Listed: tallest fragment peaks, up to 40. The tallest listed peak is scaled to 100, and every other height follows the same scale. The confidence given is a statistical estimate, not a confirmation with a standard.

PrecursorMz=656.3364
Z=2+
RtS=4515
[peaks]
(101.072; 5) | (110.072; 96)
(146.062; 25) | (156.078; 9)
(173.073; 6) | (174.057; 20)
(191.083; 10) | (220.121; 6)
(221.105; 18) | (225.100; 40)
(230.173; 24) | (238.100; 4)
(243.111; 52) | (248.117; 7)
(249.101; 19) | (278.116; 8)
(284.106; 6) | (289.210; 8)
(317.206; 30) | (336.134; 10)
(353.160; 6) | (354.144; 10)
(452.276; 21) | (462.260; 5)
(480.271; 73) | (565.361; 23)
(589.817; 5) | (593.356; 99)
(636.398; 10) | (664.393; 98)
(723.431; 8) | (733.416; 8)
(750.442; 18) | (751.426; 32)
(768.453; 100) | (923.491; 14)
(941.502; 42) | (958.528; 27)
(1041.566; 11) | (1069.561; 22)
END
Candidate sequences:
#1 [+229.1629]-SYLASW[+3.9949]QHS - 0.90
Elemental formula: C56[13C]4H87N14[15N]O18
Cleavages seen: 7 of 8
Source protein: Adenosylhomocysteinase (ahcY, B8G010)
Fragment assignments:
593.356 b3
664.393 b4
110.072 imm H
480.271 b2
243.111 y2
941.502 b6
225.100 y2-H2O
751.426 b5
317.206 b1
230.173 tag ion
565.361 a3
1069.561 b7
452.276 a2
923.491 b6-H2O
1041.566 a7
354.144 y3-NH3
636.398 a4
289.210 a1
723.431 a5
733.416 b5-H2O
278.116 int. SW[+3.9949]
353.160 y3-H2O
462.260 b2-H2O
101.072 imm Q

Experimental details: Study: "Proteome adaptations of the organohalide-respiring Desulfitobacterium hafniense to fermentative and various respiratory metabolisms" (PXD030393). Sample origin: Desulfitobacterium hafniense DCB-2. The peptides come from proteins digested with trypsin. The instrument was Orbitrap Fusion Lumos, and the fragmentation method was HCD.